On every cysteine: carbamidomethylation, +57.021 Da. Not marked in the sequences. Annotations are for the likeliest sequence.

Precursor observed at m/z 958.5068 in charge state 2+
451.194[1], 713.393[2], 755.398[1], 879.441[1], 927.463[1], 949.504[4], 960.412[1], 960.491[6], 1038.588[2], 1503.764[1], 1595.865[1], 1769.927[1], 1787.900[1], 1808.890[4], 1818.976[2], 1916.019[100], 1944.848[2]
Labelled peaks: y(8) 713.393, y(18) 1818.976, b(4) 451.194, b(8) 879.441, b(18) 1769.927, parent-H2O++ 949.504, parent 1916.019
Best hit: PHSEPLAFPARPGGAGNIK
Confidence: highly likely, 85%
Mods: none
Theoretical neutral mass: 1915.0064 Da
Precursor mass error: -3.9 ppm
Bond coverage: 5 of 18
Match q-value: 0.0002
Protein match: Heat shock protein beta-7 (HSPB7, Q9UBY9)
Location: 58-76
Organism: Homo sapiens
Precursor neutral mass: 1914.999 Da
Order taken from the database: H2-E4, P5-F8, P9-R11, P12-I18

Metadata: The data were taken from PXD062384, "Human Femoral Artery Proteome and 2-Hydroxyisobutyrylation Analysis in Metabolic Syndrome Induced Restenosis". Sampled organism(s): Homo sapiens. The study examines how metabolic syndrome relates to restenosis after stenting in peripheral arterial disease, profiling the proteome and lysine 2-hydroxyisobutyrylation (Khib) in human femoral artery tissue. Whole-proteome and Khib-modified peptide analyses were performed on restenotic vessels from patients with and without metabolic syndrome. Peptides were generated by digestion with trypsin. Recorded on timsTOF Pro. Where isotope peaks gave a fragment's charge, it was converted to its singly charged m/z.